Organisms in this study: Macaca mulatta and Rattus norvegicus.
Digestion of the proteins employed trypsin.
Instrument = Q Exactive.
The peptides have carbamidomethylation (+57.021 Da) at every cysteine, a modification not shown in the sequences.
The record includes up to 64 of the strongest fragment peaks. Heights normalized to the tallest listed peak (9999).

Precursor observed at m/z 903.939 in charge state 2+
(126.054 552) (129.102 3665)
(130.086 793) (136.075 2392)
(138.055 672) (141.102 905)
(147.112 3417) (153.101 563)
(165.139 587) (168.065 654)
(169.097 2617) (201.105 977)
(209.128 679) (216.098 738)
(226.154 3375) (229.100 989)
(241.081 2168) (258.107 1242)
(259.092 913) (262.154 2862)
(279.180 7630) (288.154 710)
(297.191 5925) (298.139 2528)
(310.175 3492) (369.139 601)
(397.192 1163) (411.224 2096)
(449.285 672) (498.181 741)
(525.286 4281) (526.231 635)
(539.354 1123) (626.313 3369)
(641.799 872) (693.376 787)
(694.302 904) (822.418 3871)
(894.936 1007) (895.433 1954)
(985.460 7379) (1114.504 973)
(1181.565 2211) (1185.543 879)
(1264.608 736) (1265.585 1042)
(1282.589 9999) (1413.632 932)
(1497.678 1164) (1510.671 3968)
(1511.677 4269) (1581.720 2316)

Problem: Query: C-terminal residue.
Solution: Lysine, i.e. K.

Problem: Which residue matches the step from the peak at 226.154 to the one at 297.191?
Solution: Observed difference: 71.037. Matching residue: alanine (A). Residue mass: 71.037.

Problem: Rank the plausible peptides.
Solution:
* KPAPMPAEPFDNTTYK: 0.98

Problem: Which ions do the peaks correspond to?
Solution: {"147.112": "y1", "310.175": "y2", "411.224": "y3", "626.313": "y5", "985.460": "y8", "1114.504": "y9", "1185.543": "y10", "1282.589": "y11", "641.799": "y11^2+", "1413.632": "y12", "1510.671": "y13", "1581.720": "y14", "226.154": "b2", "297.191": "b3", "525.286": "b5", "693.376": "b7", "822.418": "b8", "1181.565": "b11", "129.102": "y1-H2O", "130.086": "y1-NH3", "209.128": "b2-NH3", "279.180": "b3-H2O", "894.936": "precursor-H2O^2+", "895.433": "precursor-NH3^2+", "141.102": "int PA-CO", "169.097": "int PA", "201.105": "int PM-CO", "216.098": "int NT", "229.100": "int PM", "298.139": "int PAE", "397.192": "int PAPM", "526.231": "int PMPAE", "136.075": "Y immonium", "1511.677": "y13 isotope"}

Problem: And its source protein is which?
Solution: NADH dehydrogenase [ubiquinone] flavoprotein 3, mitochondrial (NDUFV3, A0A5K1VE24, Macaca mulatta), residues 57 to 72.